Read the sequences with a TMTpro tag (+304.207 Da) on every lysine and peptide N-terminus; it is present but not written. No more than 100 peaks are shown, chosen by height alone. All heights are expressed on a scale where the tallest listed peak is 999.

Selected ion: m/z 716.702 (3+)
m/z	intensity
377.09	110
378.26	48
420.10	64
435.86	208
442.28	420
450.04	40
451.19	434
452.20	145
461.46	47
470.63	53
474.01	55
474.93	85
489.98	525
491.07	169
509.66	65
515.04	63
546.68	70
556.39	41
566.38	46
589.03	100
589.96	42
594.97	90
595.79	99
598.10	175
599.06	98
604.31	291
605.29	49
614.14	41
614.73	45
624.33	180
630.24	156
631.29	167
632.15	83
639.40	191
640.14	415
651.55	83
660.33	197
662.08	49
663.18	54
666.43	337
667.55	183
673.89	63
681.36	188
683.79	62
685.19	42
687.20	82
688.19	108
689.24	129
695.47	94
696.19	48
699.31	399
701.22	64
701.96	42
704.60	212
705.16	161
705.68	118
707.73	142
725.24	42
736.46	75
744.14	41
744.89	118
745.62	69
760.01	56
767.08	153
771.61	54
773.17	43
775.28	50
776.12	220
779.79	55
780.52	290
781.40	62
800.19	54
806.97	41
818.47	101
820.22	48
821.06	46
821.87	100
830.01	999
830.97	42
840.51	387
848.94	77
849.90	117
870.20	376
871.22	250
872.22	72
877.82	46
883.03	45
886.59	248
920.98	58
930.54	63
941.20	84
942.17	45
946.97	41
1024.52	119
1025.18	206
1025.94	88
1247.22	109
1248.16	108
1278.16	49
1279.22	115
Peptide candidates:
* DPLGSM(+15.99)GNDAPLAVLSDR (probable)
Theoretical neutral mass: 2147.0853 Da
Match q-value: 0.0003
Fragment matches: 377.09 (y3), 420.10 (b1), 489.98 (y4), 491.07 (y4 isotope), 589.03 (y5), 589.96 (y5 isotope), 604.31 (b9^2), 614.14 (y12^2), 630.24 (b3), 640.14 (b10^2), 660.33 (y6), 687.20 (b4), 688.19 (b11^2 or y13^2), 744.89 (b12^2), 773.17 (y7), 780.52 (b13^2), 830.01 (b14^2), 870.20 (y8), 871.22 (y8 isotope), 886.59 (b15^2), 941.20 (y9), 942.17 (y9 isotope)

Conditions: Sample species: Bacillus phage SPO1. Experimental condition: material: phage-infected cell lysate; extract: soluble protein after heat treatment (PISA); multiplexed conditions: buffer control, 3′3′-cGAMP 200 µM, 3′3′-cGG 200 µM; heat gradient 48–58 °C. Protein cleavage by trypsin. Recorded with CID fragmentation (instrument: Orbitrap Eclipse). Low-resolution MS/MS; allow 0.5 m/z on fragment masses.